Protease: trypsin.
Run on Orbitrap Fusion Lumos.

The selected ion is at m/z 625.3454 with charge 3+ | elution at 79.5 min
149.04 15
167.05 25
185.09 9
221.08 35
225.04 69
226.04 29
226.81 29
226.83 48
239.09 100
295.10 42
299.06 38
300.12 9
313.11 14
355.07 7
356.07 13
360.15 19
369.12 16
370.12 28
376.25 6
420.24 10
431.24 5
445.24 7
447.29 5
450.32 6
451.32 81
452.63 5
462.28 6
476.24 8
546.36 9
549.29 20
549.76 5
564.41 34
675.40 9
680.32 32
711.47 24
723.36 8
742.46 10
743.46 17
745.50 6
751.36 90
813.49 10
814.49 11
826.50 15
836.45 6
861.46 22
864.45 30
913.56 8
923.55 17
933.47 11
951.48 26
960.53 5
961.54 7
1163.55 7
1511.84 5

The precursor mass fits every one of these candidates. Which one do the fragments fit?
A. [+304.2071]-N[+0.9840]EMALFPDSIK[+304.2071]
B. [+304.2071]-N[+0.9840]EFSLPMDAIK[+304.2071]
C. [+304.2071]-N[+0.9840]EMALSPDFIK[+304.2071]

Candidate C: [+304.2071]-N[+0.9840]EMALSPDFIK[+304.2071].

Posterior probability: 99%
Identified fragments: 751.36 = b4, 451.32 = y1, 564.41 = y2, 680.32 = b3, 864.45 = b5, 951.48 = b6, 711.47 = y3, 549.29 = b2, 360.15 = internal PDF, 923.55 = y5, 826.50 = y4, 933.47 = b6-H2O, 420.24 = b1, 300.12 = internal SPD, 723.36 = a4, 1163.55 = b8, 462.28 = y5^2, 836.45 = a5